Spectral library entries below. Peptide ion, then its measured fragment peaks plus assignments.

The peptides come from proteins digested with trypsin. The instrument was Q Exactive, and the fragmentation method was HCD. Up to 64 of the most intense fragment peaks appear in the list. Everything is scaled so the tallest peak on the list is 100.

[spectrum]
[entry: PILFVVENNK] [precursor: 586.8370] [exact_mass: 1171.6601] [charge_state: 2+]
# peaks
84.045 (8) <imm. E-H2O>
84.081 (8) <imm. K-NH3>
86.097 (100) <imm. L/I>
96.776 (5)
101.071 (8)
102.055 (5) <imm. E>
104.053 (8)
110.071 (6)
120.080 (36) <imm. F>
129.102 (16) <y1-H2O>
132.102 (13)
136.075 (33)
143.117 (7)
147.112 (6) <y1>
157.133 (15)
159.076 (4)
159.091 (6)
169.133 (5)
171.112 (4)
173.128 (8)
175.118 (23)
183.149 (31) <a2>
185.127 (9)
186.123 (9)
187.143 (3)
191.116 (4)
197.128 (5)
199.181 (3)
201.122 (7)
203.138 (16)
207.112 (4)
211.143 (25) <b2>
215.138 (4)
219.112 (7)
235.106 (6)
243.133 (4)
258.144 (11)
261.157 (6) <y2>
286.140 (4)
324.227 (9) <b3>
334.139 (8)
341.143 (4)
375.198 (4) <y3>
464.215 (6)
486.290 (11)
504.246 (7) <y4>
545.252 (2)
554.761 (3)
603.303 (6) <y5>
656.399 (9)
693.345 (5)
702.370 (7) <y6>
710.377 (4)
711.327 (5)
712.331 (5)
738.398 (5)
782.352 (8)
812.434 (8)
818.379 (3)
823.453 (5)
849.443 (9) <y7>
962.521 (13) <y8>
970.510 (5)
987.457 (2)
ID confidence: 99%

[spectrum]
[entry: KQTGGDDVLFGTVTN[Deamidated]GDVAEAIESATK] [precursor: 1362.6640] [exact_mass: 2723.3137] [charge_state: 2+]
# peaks
201.122 (14) <int. TV>
248.160 (6) <y2>
270.144 (30)
288.154 (24)
355.233 (5)
383.228 (15)
406.228 (21) <y4>
535.270 (20) <y5>
540.275 (5)
587.275 (22) <b6>
648.356 (9) <y6>
702.302 (26) <b7>
719.393 (16) <y7>
724.398 (7)
725.384 (6)
734.374 (55)
790.914 (9)
801.369 (25) <b8>
848.443 (7)
853.441 (9)
914.454 (34) <b9>
919.469 (12) <y9>
934.490 (17)
1018.536 (17) <y10>
1044.504 (5) <b10-NH3>
1061.521 (39) <b10>
1118.537 (7) <b11>
1190.583 (81) <y12>
1201.568 (5) <b12-H2O>
1212.622 (15)
1219.593 (12) <b12>
1269.651 (13)
1298.626 (6)
1299.112 (7)
1300.638 (6) <b13-H2O>
1305.609 (32) <y13>
1318.657 (22) <b13>
1340.642 (5)
1344.655 (8)
1353.657 (50) <parent-H2O++>
1370.689 (8)
1401.703 (6) <b14-H2O>
1406.656 (33) <y14>
1419.702 (26) <b14>
1467.741 (66)
1505.724 (14) <y15>
1534.730 (57) <b15>
1606.771 (9) <y16>
1607.821 (15)
1663.798 (36) <y17>
1706.785 (10) <b17>
1805.844 (6) <b18>
1810.867 (25) <y18>
1840.937 (7)
1867.974 (100)
1923.960 (16) <y19>
1924.932 (15)
2005.936 (9) <b20>
2023.019 (14) <y20>
2138.025 (9) <y21>
2190.085 (6)
2191.053 (6)
2319.107 (8) <b23>
2320.082 (6)
ID confidence: 99%

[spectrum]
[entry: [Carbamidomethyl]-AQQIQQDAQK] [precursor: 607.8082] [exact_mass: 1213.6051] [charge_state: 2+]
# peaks
84.045 (7) <imm. Q-NH3>
84.081 (10) <imm. K-NH3>
86.097 (11) <imm. L/I>
96.773 (6)
101.071 (100) <a1>
129.102 (22) <y1-H2O>
130.086 (10) <y1-NH3>
146.092 (63)
147.112 (32) <y1>
183.076 (13)
200.103 (6) <int. AQ>
203.085 (6)
204.086 (6)
204.133 (6)
212.102 (27)
217.081 (19)
229.129 (15) <a2>
234.144 (12)
237.122 (27)
240.097 (6) <b2-NH3>
242.150 (5) <int. QI>
243.132 (8)
257.123 (73) <b2>
258.149 (6)
272.123 (17)
274.151 (6)
275.170 (8) <y2>
278.152 (43)
303.176 (7)
309.152 (6)
330.165 (54)
340.160 (14)
346.207 (16) <y3>
353.181 (7)
365.183 (8)
368.156 (6) <b3-NH3>
370.207 (5) <int. QQI>
385.182 (42) <b3>
391.235 (23)
403.166 (6)
443.188 (6) <int. QQDA>
461.238 (17) <y4>
470.745 (6) <y8-H2O++>
492.255 (32)
498.264 (11) <b4>
502.196 (12)
534.773 (17) <y9-H2O++>
572.267 (9) <y5-NH3>
589.295 (38) <y5>
590.788 (10)
598.265 (14)
673.340 (5)
699.340 (9) <y6-H2O>
700.324 (20) <y6-NH3>
717.349 (42) <y6>
737.342 (10)
776.418 (9)
830.432 (50) <y7>
940.477 (9) <y8-H2O>
941.466 (34) <y8-NH3>
949.430 (17)
958.490 (59) <y8>
1069.521 (14) <y9-NH3>
1086.549 (6) <y9>
ID confidence: 85%

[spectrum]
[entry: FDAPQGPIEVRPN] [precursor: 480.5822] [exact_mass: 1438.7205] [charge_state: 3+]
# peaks
101.071 (11) <imm. Q>
102.055 (13) <imm. E>
110.071 (17)
115.086 (15)
120.081 (100) <imm. F>
127.086 (9)
129.102 (70)
130.086 (14)
136.075 (24)
141.102 (10)
143.117 (24)
147.112 (25)
155.081 (11)
156.138 (9)
159.091 (20)
169.096 (11)
171.112 (10)
173.128 (11)
175.118 (28)
181.096 (9)
183.112 (10)
183.149 (38)
187.143 (12)
191.117 (18)
199.180 (60)
201.122 (20)
209.089 (9)
214.117 (10)
215.138 (10)
219.113 (10)
219.148 (12)
221.128 (27)
226.118 (25)
227.174 (18)
230.112 (11) <y2>
235.107 (13) <a2>
263.101 (21) <b2>
283.139 (13) <int. PQG>
334.138 (10) <b3>
386.211 (12) <y3>
412.734 (13) <y7++>
428.197 (10)
460.252 (8)
468.257 (9) <y4-NH3>
476.763 (10)
485.281 (36) <y4>
499.228 (8)
547.306 (20)
557.784 (16)
559.343 (22)
596.309 (8) <y5-H2O>
597.298 (13) <y5-NH3>
614.323 (72) <y5>
616.263 (18) <b6>
630.384 (11)
642.841 (13)
643.334 (8)
712.327 (16)
727.407 (23) <y6>
733.385 (10)
735.367 (77)
747.420 (15)
848.457 (23)
881.479 (13) <y8>
ID confidence: 99%